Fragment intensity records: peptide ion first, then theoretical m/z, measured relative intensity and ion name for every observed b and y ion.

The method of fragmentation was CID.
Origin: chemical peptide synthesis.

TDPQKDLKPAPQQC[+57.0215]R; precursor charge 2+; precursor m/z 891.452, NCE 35
670.859 20 [y11²⁺]
685.315 60 [b6]
688.320 50 [y5]
783.414 999 [y13²⁺]
798.399 50 [b7]
856.409 310 [y7]
926.494 40 [b8]
984.504 60 [y8]
1094.584 10 [b10]
1097.588 140 [y9]
1212.615 60 [y10]

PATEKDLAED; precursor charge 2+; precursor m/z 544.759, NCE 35
169.097 80 [b2]
263.087 100 [y2]
270.145 50 [b3]
334.124 60 [y3]
378.200 20 [b7²⁺]
399.187 110 [b4]
413.719 50 [b8²⁺]
447.209 80 [y4]
460.714 100 [y8²⁺]
478.240 999 [b9²⁺]
527.282 190 [b5]
562.235 10 [y5]
642.309 70 [b6]
690.330 110 [y6]
755.393 200 [b7]
819.373 100 [y7]
826.430 470 [b8]
920.421 619 [y8]
955.473 100 [b9]
991.458 140 [y9]

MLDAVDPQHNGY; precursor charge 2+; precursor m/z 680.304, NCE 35
239.103 20 [y2]
245.132 70 [b2]
353.146 40 [y3]
360.159 210 [b3]
431.196 220 [b4]
490.204 80 [y4]
530.264 450 [b5]
558.241 50 [y10²⁺]
561.256 40 [b10²⁺]
589.767 280 [b11²⁺]
614.783 70 [y11²⁺]
618.263 30 [y5]
645.291 519 [b6]
715.316 829 [y6]
830.343 999 [y7]
870.403 60 [b8]
929.411 270 [y8]
1000.448 120 [y9]
1007.461 80 [b9]
1115.475 250 [y10]
1121.504 20 [b10]
1178.526 40 [b11]
1228.559 20 [y11]

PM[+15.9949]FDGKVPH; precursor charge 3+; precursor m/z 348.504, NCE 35
156.077 90 [y1]
245.095 40 [b2]
253.130 30 [y2]
269.161 999 [y5²⁺]
326.674 20 [y6²⁺]
352.198 30 [y3]
400.208 20 [y7²⁺]
444.718 30 [b8²⁺]
473.726 30 [y8²⁺]
507.191 330 [b4]

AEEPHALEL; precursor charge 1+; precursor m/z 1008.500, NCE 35
564.241 130 [b5]
582.325 70 [y5]
635.278 440 [b6]
679.377 649 [y6]
748.362 799 [b7]
808.420 90 [y7]
877.405 999 [b8]

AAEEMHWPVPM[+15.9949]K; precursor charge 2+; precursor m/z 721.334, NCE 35
294.148 60 [y2]
391.201 599 [y3]
401.167 20 [b4]
490.269 40 [y4]
521.254 20 [y8²⁺]
532.207 40 [b5]
574.763 20 [b10²⁺]
585.775 180 [y9²⁺]
587.322 280 [y5]
648.281 40 [b11²⁺]
650.297 80 [y10²⁺]
669.266 240 [b6]
685.815 40 [y11²⁺]
773.401 240 [y6]
855.345 480 [b7]
910.460 140 [y7]
952.398 40 [b8]
1041.501 80 [y8]
1051.467 999 [b9]
1148.519 80 [b10]
1170.543 100 [y9]
1295.555 60 [b11]

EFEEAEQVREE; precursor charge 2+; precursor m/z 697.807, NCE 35
277.118 80 [b2]
406.161 20 [b3]
433.204 999 [y3]
495.230 20 [y8²⁺]
532.273 390 [y4]
535.203 50 [b4]
559.759 110 [b9²⁺]
606.241 110 [b5]
624.281 230 [b10²⁺]
633.286 80 [y10²⁺]
660.331 390 [y5]
735.283 90 [b6]
789.374 320 [y6]
860.411 220 [y7]
863.342 120 [b7]
962.410 450 [b8]
989.453 190 [y8]
1118.496 310 [y9]
1247.554 30 [b10]

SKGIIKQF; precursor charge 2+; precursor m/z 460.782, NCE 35
166.086 360 [y1]
216.134 310 [b2]
273.156 50 [b3]
294.145 160 [y2]
314.213 50 [b6²⁺]
353.218 10 [y6²⁺]
378.242 589 [b7²⁺]
386.240 330 [b4]
417.266 150 [y7²⁺]
422.240 290 [y3]
499.324 220 [b5]
535.324 420 [y4]
627.419 290 [b6]
648.408 80 [y5]
705.429 999 [y6]
755.477 220 [b7]

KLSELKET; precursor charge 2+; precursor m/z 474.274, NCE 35
242.186 220 [b2]
249.108 80 [y2]
329.218 40 [b3]
350.224 40 [b6²⁺]
353.685 20 [y6²⁺]
377.203 160 [y3]
410.227 20 [y7²⁺]
414.745 999 [b7²⁺]
458.261 220 [b4]
490.287 220 [y4]
571.345 340 [b5]
619.330 60 [y5]
699.440 579 [b6]
706.362 699 [y6]
819.446 559 [y7]
828.483 80 [b7]

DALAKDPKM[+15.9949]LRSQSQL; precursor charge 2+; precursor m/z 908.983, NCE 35
300.155 20 [b3]
371.193 30 [b4]
499.287 30 [b5]
602.329 40 [y10²⁺]
614.314 250 [b6]
671.861 60 [b12²⁺]
718.384 20 [y6]
723.890 20 [y12²⁺]
735.890 20 [b13²⁺]
759.409 100 [y13²⁺]
779.406 30 [b14²⁺]
815.951 20 [y14²⁺]
831.468 20 [y7]
843.436 130 [b15²⁺]
851.469 999 [y15²⁺]
978.504 10 [y8]
1203.651 390 [y10]
1255.683 20 [b11]
1318.678 60 [y11]